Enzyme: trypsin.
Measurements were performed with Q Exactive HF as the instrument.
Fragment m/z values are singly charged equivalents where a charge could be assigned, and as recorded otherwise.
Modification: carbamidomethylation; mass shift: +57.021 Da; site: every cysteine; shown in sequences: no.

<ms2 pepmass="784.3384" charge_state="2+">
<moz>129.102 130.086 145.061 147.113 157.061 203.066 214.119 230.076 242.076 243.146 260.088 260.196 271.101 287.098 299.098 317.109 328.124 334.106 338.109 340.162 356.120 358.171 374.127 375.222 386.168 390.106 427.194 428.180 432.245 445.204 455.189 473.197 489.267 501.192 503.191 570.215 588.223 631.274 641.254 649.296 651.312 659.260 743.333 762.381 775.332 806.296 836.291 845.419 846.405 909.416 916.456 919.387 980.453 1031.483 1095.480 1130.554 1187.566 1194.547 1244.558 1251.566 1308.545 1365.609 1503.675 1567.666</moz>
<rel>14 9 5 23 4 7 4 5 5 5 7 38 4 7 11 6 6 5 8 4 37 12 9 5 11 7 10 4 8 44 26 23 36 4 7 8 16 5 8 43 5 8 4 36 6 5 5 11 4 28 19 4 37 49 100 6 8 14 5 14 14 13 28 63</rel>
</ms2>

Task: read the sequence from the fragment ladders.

Precursor: m/z 784.3384; charge: 2+; neutral mass: 1566.662 Da.

From the C-terminus, the y series, with water plus one proton (19.018) as its origin:
y1 147.113: +128.095 = K
y2 260.196: +113.083 = L/I
y3 375.222: +115.026 = D
y4 432.245: +57.023 = G
y5 489.267: +57.022 = G
y6 649.296: +160.029 = C(+57.02)
y7 762.381: +113.085 = L/I
y8 909.416: +147.035 = M(+15.99)
y9 980.453: +71.037 = A
y10 1095.480: +115.027 = D
y11 1194.547: +99.067 = V
y12 1251.566: +57.019 = G
y 1365.609: +114.043 = maybe N, or G + G
Intact peptide (MH+) less the final y ion: 202.06 = perhaps A + M, or D + S (order unknown)

The b-ion series, read from the N-terminus, with a start of 1.007 (one proton):
b2 203.066: +202.059 = perhaps A + M, or D + S (order unknown)
b3 260.088: +57.022 = G
b4 317.109: +57.021 = G
b5 374.127: +57.018 = G
b6 473.197: +99.070 = V
b7 588.223: +115.026 = D
b8 659.260: +71.037 = A
b9 806.296: +147.036 = M(+15.99)
b10 919.387: +113.091 = L/I

Result: <202.059>GGGVDAM[Oxidation]LCGGDLK, incomplete where a mass is shown. Each L may be isoleucine.

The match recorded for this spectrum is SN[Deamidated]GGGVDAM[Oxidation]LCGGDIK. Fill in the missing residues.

The gap of 202.059 is SN[Deamidated], calculated 202.059.
The whole peptide comes to 1566.665 Da, against 1566.662 measured.

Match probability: 0.98
Labelled peaks: {"129.10": "y1-H2O", "130.09": "y1-NH3", "147.11": "y1", "203.07": "b2", "214.12": "GGV internal", "230.08": "N[Deamidated]GG internal", "242.08": "b3-H2O", "260.09": "b3", "260.20": "y2", "287.10": "N[Deamidated]GGG internal", "299.10": "b4-H2O", "317.11": "b4", "334.11": "DAM[Oxidation] internal", "356.12": "b5-H2O", "374.13": "b5", "375.22": "y3", "390.11": "CGGD internal", "432.25": "y4", "445.20": "a6", "455.19": "b6-H2O", "473.20": "b6", "489.27": "y5", "570.22": "b7-H2O", "588.22": "b7", "641.25": "b8-H2O", "649.30": "y6", "659.26": "b8", "762.38": "y7", "775.33": "prec-H2O^2", "806.30": "b9", "845.42": "y8-CH4SO", "909.42": "y8", "916.46": "y9-CH4SO", "919.39": "b10", "980.45": "y9", "1031.48": "y10-CH4SO", "1095.48": "y10", "1130.55": "y11-CH4SO", "1187.57": "y12-CH4SO", "1194.55": "y11", "1251.57": "y12", "1365.61": "y14", "1567.67": "prec"}